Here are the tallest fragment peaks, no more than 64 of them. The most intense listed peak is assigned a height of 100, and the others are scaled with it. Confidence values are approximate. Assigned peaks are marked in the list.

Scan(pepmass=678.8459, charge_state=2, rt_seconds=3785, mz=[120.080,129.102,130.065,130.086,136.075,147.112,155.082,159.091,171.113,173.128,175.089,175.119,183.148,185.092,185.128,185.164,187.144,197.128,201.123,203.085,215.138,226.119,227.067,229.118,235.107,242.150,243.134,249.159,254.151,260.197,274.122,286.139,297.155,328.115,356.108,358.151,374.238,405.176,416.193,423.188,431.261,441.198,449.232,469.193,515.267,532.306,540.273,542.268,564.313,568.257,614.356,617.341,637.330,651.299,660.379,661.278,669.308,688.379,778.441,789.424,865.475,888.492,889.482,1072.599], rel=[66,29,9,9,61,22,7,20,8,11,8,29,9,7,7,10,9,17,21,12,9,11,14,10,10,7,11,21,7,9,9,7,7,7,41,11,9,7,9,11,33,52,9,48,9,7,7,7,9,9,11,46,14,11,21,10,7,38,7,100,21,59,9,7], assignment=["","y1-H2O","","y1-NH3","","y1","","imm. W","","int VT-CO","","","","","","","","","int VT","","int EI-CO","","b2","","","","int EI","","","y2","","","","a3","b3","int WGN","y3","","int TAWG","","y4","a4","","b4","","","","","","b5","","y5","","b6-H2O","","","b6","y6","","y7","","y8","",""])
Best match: [Gln->pyro-Glu]-QDEIVTAWGNLK
Confidence: high, 99%
Other contenders: none
PTMs: cyclisation to pyroglutamate on the N-terminus | Molecular formula: C61H93N15O20 | Theoretical neutral mass: 1355.6721 Da | Precursor mass error: +3.8 ppm | Matched intensity: 55% | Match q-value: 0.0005 | Precursor neutral mass: 1355.677 Da

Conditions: The proteins underwent trypsin digestion. Measurements were performed with Orbitrap Fusion Lumos as the instrument.